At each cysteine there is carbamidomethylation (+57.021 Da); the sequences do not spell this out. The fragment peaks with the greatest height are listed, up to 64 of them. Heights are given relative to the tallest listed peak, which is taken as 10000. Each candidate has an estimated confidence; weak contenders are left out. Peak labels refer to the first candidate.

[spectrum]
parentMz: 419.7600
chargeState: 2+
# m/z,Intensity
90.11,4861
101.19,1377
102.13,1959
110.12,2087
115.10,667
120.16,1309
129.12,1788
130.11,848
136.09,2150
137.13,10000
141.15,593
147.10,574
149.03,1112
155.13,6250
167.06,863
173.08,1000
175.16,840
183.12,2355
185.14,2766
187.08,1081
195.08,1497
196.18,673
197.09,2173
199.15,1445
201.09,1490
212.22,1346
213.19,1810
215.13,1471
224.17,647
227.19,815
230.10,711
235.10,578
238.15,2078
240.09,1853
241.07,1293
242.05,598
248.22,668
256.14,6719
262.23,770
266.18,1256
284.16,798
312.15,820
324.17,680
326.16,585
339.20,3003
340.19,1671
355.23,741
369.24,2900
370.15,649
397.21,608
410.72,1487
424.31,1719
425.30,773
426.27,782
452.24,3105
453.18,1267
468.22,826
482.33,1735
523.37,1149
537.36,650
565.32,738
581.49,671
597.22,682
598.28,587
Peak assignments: [(155.13, "y1 +K[+8.0142]"), (256.14, "y2 +T"), (369.24, "y3 +I"), (482.33, "y4 +I"), (581.49, "y5 +V"), (137.13, "y1-H2O"), (238.15, "y2-H2O"), (240.09, "b2-H2O"), (339.20, "b3-H2O"), (452.24, "b4-H2O"), (565.32, "b5-H2O"), (101.19, "a1"), (230.10, "a2"), (410.72, "precursor-H2O^2"), (370.15, "y3 M+1")]
Shortlist:
1. QEVIITK[+8.0142] (confidence 0.99)
Chemical formula: C31[13C]6H67N7[15N]2O12
Theoretical neutral mass: 837.5051 Da
Precursor error: +0.4 ppm
Backbone bonds with an ion: 5 of 6
From protein: Helicase-like transcription factor (HLTF, Q14527)
Location: 953-959
Order not shown by the fragments: Q1-E2

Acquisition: In terms of species, the sample is from Homo sapiens. Recorded on Orbitrap Fusion. Fragment masses are of low resolution, good to about 0.5 m/z.